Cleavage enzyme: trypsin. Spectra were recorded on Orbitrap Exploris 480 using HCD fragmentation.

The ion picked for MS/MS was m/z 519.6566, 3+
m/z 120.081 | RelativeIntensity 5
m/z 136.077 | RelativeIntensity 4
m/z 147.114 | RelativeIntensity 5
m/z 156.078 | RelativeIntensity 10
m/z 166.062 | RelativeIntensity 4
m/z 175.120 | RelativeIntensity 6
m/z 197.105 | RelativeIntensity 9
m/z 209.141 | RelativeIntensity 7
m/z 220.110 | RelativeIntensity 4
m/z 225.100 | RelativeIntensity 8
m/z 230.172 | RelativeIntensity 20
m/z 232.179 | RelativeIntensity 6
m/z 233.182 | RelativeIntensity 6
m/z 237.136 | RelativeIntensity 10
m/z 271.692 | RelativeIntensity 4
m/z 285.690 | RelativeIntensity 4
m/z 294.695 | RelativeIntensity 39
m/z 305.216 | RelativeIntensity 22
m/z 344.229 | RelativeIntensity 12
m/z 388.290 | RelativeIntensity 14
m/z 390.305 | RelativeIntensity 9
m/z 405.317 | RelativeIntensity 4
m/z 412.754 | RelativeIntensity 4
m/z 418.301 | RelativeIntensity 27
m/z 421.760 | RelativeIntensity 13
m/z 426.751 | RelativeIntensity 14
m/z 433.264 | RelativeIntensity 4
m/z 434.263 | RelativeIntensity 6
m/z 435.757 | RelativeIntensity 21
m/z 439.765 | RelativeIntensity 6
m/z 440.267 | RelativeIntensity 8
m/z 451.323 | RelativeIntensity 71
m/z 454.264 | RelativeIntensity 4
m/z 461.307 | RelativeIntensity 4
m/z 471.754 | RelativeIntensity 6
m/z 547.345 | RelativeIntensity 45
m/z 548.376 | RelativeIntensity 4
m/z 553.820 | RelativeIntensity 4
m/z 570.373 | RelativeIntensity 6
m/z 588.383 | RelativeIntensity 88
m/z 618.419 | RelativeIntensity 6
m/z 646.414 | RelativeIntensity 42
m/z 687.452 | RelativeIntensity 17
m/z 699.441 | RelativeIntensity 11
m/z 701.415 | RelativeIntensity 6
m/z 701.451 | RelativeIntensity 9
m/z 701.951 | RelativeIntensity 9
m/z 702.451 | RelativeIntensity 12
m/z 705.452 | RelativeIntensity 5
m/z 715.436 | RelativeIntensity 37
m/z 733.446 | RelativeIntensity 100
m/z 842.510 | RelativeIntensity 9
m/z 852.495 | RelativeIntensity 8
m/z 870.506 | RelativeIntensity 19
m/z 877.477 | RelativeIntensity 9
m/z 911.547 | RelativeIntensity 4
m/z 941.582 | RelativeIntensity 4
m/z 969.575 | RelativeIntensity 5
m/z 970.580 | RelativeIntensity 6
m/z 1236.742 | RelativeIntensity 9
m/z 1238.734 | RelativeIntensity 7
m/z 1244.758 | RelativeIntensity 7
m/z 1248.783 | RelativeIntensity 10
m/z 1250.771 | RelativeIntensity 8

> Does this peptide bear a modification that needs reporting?
Reportable modification: yes; a TMTpro tag on the N-terminus and a TMTpro tag on K8.

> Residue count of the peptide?
Residue count: 8.

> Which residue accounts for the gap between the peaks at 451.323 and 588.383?
With a residue mass of 137.059, histidine (H) matches the gap of 137.060.

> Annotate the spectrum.
- y1, 451.32
- y2, 588.38
- y2 2+, 294.70
- y3, 687.45
- y3 2+, 344.23
- y5, 911.55
- b1, 418.30
- b2, 547.35
- b3, 646.41
- b4, 733.45
- b5, 870.51
- b5 2+, 435.76
- b6, 969.58
- b7 2+, 553.82
- y2-H2O, 570.37
- b4-H2O, 715.44
- b5-H2O, 852.50
- b5-H2O 2+, 426.75
- a1, 390.31
- a3, 618.42
- a4, 705.45
- a5, 842.51
- a6, 941.58
- internal-SH-CO, 197.11
- internal-HV-CO, 209.14
- internal-SH, 225.10
- internal-HV, 237.14
- cleaved tag, 305.22

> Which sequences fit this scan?
(tmtpro)-LEVSHVHK(tmtpro)
ID confidence: 0.99

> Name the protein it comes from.
Protein rogdi homolog (Rogdi, Q3TDK6), residues 239 to 246.